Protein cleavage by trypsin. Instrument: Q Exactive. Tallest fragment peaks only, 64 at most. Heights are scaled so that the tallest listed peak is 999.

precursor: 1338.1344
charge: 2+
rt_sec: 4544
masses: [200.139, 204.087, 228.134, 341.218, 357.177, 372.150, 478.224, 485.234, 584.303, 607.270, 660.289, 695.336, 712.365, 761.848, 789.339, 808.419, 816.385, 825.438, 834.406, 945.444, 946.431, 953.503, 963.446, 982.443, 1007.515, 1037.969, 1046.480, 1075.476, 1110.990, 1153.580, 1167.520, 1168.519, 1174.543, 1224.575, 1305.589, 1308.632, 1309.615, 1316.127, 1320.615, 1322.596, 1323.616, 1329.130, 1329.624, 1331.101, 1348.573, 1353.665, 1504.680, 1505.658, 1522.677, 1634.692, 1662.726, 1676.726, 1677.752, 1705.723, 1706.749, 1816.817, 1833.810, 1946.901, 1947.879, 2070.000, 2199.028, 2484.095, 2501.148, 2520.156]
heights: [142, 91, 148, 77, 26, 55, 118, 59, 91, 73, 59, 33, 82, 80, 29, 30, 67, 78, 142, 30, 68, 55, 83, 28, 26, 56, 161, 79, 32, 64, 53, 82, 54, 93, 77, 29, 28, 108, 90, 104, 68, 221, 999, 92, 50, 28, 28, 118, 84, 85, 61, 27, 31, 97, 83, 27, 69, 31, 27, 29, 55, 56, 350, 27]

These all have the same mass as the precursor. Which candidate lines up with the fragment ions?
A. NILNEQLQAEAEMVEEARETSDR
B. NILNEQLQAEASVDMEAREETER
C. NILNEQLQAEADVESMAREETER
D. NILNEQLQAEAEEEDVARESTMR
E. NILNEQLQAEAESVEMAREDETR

Option A, NILNEQLQAEAEMVEEARETSDR.

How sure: 99%
Labelled peaks:
1329.62	prec-NH3++
2501.15	b22
1329.13	prec-H2O++
1046.48	y18++
228.13	b2
200.14	a2
834.41	y7
1505.66	y13-NH3
478.22	y4
1322.60	y11
1705.72	y15-NH3
1224.58	y21++
584.30	b5
1634.69	y14-NH3
1522.68	y13
963.45	y8
712.37	b6
761.85	y13++
1075.48	y9-NH3
825.44	b7
341.22	b3
1305.59	y11-NH3
607.27	y5
1833.81	y16-NH3
946.43	y8-NH3
816.39	y7-H2O
1153.58	b10
485.23	int. LNEQ
1037.97	y18-NH3++
2484.10	b22-NH3
953.50	b8
372.15	int. NEQ
1174.54	y10-NH3
695.34	b6-NH3
1110.99	y19++
808.42	b7-NH3
945.44	y8-H2O
1353.67	b12
982.44	y17++
1504.68	y13-H2O
357.18	int. LNE
1007.52	b9-NH3